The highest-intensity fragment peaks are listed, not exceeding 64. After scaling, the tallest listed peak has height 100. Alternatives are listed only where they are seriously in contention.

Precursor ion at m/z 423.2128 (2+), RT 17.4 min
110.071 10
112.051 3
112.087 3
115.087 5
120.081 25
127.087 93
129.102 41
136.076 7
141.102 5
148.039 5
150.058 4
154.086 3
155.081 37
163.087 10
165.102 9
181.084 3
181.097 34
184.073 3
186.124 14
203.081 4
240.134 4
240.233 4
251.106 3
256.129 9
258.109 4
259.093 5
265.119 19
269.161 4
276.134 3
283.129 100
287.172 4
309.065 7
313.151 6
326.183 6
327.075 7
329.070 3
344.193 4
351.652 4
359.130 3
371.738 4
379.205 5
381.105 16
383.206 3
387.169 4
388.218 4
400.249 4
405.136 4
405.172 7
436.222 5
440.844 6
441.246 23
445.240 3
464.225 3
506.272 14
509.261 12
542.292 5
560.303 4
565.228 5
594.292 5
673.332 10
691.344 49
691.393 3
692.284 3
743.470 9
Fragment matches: 150.058 is y_1; 251.106 is y_2; 379.205 is y_3; 436.222 is y_4; 594.292 is y_6; 691.344 is y_7; 155.081 is b_2; 673.332 is y_7-H2O; 127.087 is a_2; 256.129 is internal PGT; 269.161 is internal TGK-H2O; 287.172 is internal TGK; 313.151 is internal PGTG; 344.193 is internal GTGK; 388.218 is internal TGKT; 441.246 is internal PGTGK; 542.292 is internal PGTGKT
Best candidate: GPPGTGKTM [99%]
Error: -0.3 ppm; Matched intensity: 37%; Neutral mass: 844.411 Da; Residues the ladder does not order: G1-P2, G4-T5

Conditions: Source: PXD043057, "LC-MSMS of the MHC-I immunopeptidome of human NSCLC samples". The sample derives from Homo sapiens. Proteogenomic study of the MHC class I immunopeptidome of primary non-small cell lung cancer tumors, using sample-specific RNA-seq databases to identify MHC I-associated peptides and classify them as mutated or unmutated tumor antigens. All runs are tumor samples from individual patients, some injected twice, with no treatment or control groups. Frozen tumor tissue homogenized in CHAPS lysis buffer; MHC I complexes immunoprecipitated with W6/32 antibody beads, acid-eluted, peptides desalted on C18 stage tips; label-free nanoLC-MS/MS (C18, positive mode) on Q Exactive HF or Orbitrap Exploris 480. The spectra come from peptides that were not subjected to protease digestion.